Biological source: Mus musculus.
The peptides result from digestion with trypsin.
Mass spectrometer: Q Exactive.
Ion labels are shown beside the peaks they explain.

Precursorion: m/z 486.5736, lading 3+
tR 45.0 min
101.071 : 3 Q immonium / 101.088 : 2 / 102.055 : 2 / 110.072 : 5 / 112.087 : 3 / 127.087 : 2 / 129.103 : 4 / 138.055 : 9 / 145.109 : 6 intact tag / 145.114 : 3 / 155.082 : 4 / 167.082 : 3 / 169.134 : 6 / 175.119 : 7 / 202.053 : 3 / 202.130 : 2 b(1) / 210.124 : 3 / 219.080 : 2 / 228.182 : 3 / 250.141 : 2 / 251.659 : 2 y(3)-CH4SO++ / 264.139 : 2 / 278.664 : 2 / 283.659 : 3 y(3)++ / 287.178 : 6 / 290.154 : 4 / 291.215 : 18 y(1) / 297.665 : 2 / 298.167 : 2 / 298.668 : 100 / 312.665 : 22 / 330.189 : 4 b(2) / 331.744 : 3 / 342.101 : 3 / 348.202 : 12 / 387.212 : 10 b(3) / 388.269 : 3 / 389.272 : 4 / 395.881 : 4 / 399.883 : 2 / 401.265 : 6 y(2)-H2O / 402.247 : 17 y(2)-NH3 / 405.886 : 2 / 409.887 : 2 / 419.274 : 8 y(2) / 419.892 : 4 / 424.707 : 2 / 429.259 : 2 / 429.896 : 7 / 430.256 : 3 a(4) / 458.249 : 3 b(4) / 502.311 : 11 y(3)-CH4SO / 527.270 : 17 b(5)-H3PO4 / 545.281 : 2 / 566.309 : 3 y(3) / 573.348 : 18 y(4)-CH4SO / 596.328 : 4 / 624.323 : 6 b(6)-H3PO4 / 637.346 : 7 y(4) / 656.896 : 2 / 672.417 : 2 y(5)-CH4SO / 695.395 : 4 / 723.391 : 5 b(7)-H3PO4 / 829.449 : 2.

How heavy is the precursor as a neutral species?
Using (m/z − 1.00728) × 3, the mass is 1456.699 Da.

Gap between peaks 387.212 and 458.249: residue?
Here the gap is 71.037, a match for alanine (A) with its residue mass of 71.037.

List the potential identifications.
(itraq4)-GQGAS(ph)PVAM(ox)QK(itraq4) (very strong)

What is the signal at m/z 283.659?
The signal at m/z 283.659 is annotated y(3)++: the last 3 residues (MQK), charge 2+.

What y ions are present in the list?
y1, y2, y3 and y4.